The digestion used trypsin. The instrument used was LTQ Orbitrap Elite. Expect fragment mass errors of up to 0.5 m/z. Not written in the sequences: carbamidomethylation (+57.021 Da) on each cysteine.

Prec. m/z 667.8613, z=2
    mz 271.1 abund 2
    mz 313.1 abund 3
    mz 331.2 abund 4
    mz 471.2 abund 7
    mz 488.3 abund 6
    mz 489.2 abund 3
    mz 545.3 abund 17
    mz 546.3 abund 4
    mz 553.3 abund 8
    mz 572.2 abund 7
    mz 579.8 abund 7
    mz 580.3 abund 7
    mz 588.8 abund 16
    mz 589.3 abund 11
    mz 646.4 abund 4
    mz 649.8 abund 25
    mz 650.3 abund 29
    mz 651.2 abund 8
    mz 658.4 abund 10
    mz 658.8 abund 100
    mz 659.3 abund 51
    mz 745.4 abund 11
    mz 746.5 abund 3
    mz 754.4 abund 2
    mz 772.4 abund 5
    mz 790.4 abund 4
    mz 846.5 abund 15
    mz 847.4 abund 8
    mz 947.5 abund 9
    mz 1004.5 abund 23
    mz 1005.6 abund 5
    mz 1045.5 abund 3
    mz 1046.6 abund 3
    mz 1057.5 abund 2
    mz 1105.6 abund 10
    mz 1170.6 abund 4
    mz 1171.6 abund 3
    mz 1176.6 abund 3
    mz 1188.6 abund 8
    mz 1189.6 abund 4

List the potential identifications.
SAATGTTSLGDLIK
Probability correct: 99%

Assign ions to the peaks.
313.1 (b4-H2O+), 331.2 (b4+), 471.2 (b6-H2O+), 488.3 (y4+), 489.2 (b6+), 545.3 (y5+), 546.3 (y5+ iso1), 553.3 (y11++), 572.2 (b7-H2O+), 579.8 (y12-H2O++), 588.8 (y12++), 658.4 (y6+), 658.8 (precursor-H2O++), 745.4 (y7+), 746.5 (y7+ iso1), 772.4 (b9-H2O+), 790.4 (b9+), 846.5 (y8+), 847.4 (b10+), 947.5 (y9+), 1004.5 (y10+), 1005.6 (y10+ iso1), 1057.5 (b12-H2O+), 1105.6 (y11+), 1170.6 (b13-H2O+), 1171.6 (b13-H2O+ iso1), 1176.6 (y12+), 1188.6 (b13+), 1189.6 (b13+ iso1)

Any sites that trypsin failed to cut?
No.

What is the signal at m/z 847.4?
Peak at m/z 847.4, assigned b10+: the first 10 residues (SAATGTTSLG), charge 1+.

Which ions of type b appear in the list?
b4, b6, b9, b10 and b13.